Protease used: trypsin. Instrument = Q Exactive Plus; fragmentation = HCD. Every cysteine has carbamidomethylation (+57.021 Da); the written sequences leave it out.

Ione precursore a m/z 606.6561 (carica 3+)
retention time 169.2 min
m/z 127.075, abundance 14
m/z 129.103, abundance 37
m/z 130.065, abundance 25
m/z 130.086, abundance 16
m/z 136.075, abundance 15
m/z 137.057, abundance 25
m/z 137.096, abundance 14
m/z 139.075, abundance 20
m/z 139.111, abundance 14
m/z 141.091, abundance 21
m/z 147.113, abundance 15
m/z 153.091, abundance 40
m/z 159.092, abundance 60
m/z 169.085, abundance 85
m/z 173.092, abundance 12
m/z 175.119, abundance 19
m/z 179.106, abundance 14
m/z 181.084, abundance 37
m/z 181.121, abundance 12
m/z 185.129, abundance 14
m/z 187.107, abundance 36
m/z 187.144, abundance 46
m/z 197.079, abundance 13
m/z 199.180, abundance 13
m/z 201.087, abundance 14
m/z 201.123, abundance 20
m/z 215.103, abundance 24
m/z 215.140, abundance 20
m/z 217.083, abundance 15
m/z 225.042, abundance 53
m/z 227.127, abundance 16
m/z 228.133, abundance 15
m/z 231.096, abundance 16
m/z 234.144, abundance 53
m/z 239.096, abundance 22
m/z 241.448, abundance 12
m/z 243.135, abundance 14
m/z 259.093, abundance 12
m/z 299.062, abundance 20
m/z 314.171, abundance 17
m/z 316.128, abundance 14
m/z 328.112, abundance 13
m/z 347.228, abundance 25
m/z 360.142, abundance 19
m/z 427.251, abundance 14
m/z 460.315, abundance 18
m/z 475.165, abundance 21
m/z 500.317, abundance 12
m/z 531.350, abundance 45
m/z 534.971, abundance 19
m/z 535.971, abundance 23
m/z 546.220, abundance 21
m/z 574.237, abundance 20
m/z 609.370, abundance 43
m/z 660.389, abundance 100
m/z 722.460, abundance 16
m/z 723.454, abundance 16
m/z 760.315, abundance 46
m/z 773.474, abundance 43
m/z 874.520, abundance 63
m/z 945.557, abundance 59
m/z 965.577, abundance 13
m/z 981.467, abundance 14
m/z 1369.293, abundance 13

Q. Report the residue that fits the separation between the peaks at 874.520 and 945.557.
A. Between the peaks lies a gap of 71.037, matching alanine (A), for which the residue mass is 71.037.

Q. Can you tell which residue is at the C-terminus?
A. Lysine, symbol K.

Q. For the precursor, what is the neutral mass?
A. The calculation (m/z − 1.00728) × 3 returns 1816.946 Da.

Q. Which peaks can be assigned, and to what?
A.
129.103	y1-H2O
130.086	y1-NH3
147.113	y1
159.092	immonium W
187.107	a2
215.103	b2
234.144	y2
314.171	int(IEA)
347.228	y3
360.142	int(TEE)
460.315	y4
475.165	int(DTEE)
531.350	y5
546.220	int(TEEW)
574.237	b5
660.389	y6
760.315	b6
773.474	y7
874.520	y8
945.557	y9

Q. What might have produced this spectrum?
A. VDTEEWIATIEALLSK
Confidence in the match: confident
Competing matches: none

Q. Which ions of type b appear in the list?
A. b2, b5 and b6.